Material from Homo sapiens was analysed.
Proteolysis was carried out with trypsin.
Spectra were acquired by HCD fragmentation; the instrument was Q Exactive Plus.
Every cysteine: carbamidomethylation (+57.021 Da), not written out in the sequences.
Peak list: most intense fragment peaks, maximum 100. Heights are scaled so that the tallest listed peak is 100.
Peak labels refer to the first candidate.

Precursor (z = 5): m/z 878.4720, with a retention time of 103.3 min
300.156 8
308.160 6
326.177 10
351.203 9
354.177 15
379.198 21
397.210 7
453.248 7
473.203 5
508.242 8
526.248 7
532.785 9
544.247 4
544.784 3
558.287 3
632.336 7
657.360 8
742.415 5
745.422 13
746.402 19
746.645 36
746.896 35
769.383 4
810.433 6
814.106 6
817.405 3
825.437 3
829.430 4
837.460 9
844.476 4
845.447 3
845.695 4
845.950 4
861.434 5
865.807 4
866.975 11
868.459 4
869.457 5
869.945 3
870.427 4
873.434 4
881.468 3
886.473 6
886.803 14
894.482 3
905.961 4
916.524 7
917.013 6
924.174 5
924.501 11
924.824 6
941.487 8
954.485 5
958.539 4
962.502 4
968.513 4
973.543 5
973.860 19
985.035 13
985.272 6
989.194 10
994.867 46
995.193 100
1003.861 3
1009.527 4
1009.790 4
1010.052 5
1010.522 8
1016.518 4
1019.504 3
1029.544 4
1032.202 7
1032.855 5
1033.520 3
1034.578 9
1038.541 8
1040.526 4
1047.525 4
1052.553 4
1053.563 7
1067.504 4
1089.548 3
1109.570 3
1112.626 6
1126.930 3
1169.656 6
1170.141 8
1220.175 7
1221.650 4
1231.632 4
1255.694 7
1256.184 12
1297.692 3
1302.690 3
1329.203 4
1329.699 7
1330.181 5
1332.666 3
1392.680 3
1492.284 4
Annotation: y27+++ isotope = 995.19 | y27+++ = 994.87 | b3 = 354.18 | y24+++ isotope = 886.80 | y17++ = 985.04 | y15++ = 866.98 | y25+++ isotope = 924.50 | a3 = 326.18 | y18++ = 1034.58 | y9++ = 532.79 | y23+++ = 837.46 | b9 = 1010.52 | internal VAE = 300.16 | y24++ isotope = 1329.70 | y16++ = 916.52 | y22++ = 1220.18 | internal EPVA = 397.21 | b4 = 453.25 | y23++ = 1255.69 | y21++ = 1169.66 | y24+++ = 886.47 | y20++ = 1112.63 | y14++ = 810.43 | y25+++ = 924.17 | y26+++ = 962.50 | y9-NH3 = 1047.53 | internal PDIM[Oxidation]A = 544.25 | y24++ = 1329.20 | b10-H2O = 1089.55 | b8 = 881.47 | y31+++ = 1126.93
Possible sequences:
1. [Delta:H(2)C(2)]-NNVVSVNKEPVAEPDIM[Oxidation]ATNGVVHVITNVLQPPANRPQER - 35%
Neutral mass: 4387.324 Da